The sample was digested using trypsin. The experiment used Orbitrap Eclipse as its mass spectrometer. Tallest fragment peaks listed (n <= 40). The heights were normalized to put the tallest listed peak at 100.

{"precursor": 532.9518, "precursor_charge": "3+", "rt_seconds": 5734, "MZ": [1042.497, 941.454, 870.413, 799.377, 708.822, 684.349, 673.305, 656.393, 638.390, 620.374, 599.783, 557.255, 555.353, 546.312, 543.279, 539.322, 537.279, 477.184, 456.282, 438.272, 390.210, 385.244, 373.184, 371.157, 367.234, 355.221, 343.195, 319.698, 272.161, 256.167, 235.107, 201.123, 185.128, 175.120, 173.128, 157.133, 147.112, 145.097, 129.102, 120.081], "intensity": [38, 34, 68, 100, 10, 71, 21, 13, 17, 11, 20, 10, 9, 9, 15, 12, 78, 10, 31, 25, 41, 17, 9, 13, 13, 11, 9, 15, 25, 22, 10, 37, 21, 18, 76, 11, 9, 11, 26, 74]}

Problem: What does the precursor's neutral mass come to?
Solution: 1595.834 Da, from (m/z − 1.00728) × 3.

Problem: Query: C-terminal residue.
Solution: That is arginine (R).

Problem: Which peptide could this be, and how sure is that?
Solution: TVALAVTAADFFNTR
Certainty: 99%
Lower-ranked matches: none

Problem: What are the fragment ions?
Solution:
120.081 F immonium
157.133 int AL-CO
173.128 a2
175.120 y1
185.128 int AL
201.123 b2
256.167 int ALA
272.161 b3
367.234 b4-H2O
373.184 y3-NH3
385.244 b4
390.210 y3
438.272 b5-H2O
456.282 b5
537.279 y4
555.353 b6
638.390 b7-H2O
656.393 b7
684.349 y5
799.377 y6
870.413 y7
941.454 y8
1042.497 y9

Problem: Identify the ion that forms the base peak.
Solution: Peak at m/z 799.377, assigned y6: the last 6 residues (DFFNTR), charge 1+.

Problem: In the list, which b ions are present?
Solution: b2, b3, b4, b5, b6 and b7.

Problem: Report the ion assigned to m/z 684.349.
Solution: m/z: 684.349 | Ion: y5 | Description: the last 5 residues (FFNTR), charge 1+

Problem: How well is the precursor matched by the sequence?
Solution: +1.8 ppm, based on a calculated m/z of 532.9509.